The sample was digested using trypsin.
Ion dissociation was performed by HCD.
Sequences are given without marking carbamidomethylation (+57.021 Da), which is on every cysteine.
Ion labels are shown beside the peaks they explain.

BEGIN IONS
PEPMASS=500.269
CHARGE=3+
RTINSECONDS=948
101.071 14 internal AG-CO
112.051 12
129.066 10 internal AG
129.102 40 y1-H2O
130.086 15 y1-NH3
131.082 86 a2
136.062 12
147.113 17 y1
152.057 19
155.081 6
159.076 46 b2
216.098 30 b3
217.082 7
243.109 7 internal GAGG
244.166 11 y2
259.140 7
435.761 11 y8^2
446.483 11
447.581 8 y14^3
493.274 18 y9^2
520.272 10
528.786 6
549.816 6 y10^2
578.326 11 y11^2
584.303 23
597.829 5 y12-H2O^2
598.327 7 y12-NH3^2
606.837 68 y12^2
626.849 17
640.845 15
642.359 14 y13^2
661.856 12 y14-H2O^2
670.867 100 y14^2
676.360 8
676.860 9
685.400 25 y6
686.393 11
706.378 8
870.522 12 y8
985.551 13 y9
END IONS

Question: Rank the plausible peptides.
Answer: SAGAGGIDGKPRTSPK
P(correct): 0.99